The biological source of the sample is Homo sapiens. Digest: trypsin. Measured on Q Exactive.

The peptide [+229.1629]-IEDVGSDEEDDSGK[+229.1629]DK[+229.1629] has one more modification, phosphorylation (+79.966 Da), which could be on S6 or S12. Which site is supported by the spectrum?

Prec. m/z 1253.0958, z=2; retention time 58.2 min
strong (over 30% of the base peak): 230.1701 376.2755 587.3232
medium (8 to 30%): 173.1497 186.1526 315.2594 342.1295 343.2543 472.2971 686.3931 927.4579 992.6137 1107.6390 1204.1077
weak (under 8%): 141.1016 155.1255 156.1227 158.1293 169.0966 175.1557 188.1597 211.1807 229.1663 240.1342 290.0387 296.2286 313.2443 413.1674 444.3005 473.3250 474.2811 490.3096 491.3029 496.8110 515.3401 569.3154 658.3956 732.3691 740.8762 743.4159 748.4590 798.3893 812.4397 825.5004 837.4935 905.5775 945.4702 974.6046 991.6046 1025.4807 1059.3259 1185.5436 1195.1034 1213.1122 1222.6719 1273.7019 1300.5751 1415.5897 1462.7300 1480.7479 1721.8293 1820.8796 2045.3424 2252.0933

The assignment to S6 agrees with y(5) at 992.6137, y(6) at 1107.6390 and y(9) at 1480.7479, while the assignment to S12 does not. It sits on S6: [+229.1629]-IEDVGS[+79.9663]DEEDDSGK[+229.1629]DK[+229.1629].

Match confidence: secure, 99%
Matched peaks:
- whole tag, 230.1701
- a(1), 315.2594
- b(1), 343.2543
- y(1), 376.2755
- a(2), 444.3005
- b(2), 472.2971
- y(2)-NH3, 474.2811
- y(2), 491.3029
- b(3)-H2O, 569.3154
- b(3), 587.3232
- a(4), 658.3956
- b(4), 686.3931
- y(9)-NH3++, 732.3691
- y(9)++, 740.8762
- b(5), 743.4159
- y(10)++, 798.3893
- b(6)-H3PO4, 812.4397
- y(4), 905.5775
- b(7)-H3PO4, 927.4579
- y(5)-H2O, 974.6046
- y(5), 992.6137
- y(6), 1107.6390
- b(9)-H3PO4, 1185.5436
- p-H3PO4++, 1204.1077
- y(7), 1222.6719
- b(10)-H3PO4, 1300.5751
- b(11)-H3PO4, 1415.5897
- y(9)-H2O, 1462.7300
- y(9), 1480.7479
- y(12)-H3PO4, 1721.8293
- y(13)-H3PO4, 1820.8796